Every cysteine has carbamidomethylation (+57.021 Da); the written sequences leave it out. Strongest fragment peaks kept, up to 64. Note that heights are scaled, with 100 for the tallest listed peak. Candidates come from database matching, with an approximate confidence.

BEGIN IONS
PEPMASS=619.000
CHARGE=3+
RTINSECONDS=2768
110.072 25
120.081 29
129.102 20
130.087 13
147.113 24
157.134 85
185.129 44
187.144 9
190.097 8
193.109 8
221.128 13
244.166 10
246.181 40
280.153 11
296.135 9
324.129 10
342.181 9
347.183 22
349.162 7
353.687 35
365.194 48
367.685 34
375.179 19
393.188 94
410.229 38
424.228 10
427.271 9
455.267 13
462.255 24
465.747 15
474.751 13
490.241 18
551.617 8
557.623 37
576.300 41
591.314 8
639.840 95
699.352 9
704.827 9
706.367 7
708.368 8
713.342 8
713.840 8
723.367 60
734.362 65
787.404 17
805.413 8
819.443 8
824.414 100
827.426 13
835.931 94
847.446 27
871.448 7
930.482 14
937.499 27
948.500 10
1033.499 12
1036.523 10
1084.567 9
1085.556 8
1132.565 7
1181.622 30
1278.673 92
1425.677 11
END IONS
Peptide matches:
1. LAPGTHPPFITFNSEVK | 0.99
Mods: none | Calculated mass: 1853.9676 Da | From protein: Chloride intracellular channel protein 4 (CLIC4, Q9Y696) | Protein positions: 69-85 | Taxon: Homo sapiens | Measured neutral mass: 1853.978 Da
Identified fragments: 147.113 [y1], 246.181 [y2], 462.255 [y4], 576.300 [y5], 723.367 [y6], 824.414 [y7], 937.499 [y8], 1084.567 [y9], 1181.622 [y10], 591.314 [y10^2], 1278.673 [y11], 639.840 [y11^2], 708.368 [y12^2], 787.404 [y14^2], 835.931 [y15^2], 557.623 [y15^3], 871.448 [y16^2], 185.129 [b2], 129.102 [y1-H2O], 130.087 [y1-NH3], 280.153 [b6-H2O^2], 157.134 [a2], 296.135 [internal GTH], 342.181 [internal PPF], 393.188 [internal PGTH], 455.267 [internal PPFI], 490.241 [internal PGTHP], 110.072 [imm(H)], 120.081 [imm(F)]

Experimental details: The sample was prepared from Homo sapiens. Fragmented by HCD.